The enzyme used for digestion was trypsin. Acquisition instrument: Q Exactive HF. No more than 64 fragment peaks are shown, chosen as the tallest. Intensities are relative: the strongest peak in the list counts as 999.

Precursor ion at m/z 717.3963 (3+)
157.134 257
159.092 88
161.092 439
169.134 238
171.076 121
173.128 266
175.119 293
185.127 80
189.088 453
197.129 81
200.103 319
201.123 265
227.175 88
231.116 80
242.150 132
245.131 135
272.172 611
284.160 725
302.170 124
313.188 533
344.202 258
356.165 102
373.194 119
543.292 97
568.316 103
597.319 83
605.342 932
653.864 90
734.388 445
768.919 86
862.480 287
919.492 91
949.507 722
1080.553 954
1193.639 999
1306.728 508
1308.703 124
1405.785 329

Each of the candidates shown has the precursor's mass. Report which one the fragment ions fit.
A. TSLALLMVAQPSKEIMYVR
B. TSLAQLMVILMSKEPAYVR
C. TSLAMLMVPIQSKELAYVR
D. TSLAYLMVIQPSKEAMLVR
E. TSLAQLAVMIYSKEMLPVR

Answer B: TSLAQLMVILMSKEPAYVR. b and y ions that find a matching peak: 3 for A, 14 for B, 3 for C, 3 for D and 4 for E.

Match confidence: 99%
Peak annotations: {"LA-CO internal": 157.134, "a2": 161.092, "b2-H2O": 171.076, "SL-CO internal": 173.128, "y1": 175.119, "LA internal": 185.127, "b2": 189.088, "AQ internal": 200.103, "SL internal": 201.123, "IL internal": 227.175, "MV internal": 231.116, "QL internal": 242.150, "LM internal": 245.131, "b3-H2O": 284.160, "b3": 302.170, "LAQ internal": 313.188, "LMV internal": 344.202, "QLM internal": 373.194, "y10²⁺": 597.319, "y5": 605.342, "y11²⁺": 653.864, "y6": 734.388, "y13²⁺": 768.919, "y7": 862.480, "y8": 949.507, "y9": 1080.553, "y10": 1193.639, "y11": 1306.728, "y12": 1405.785}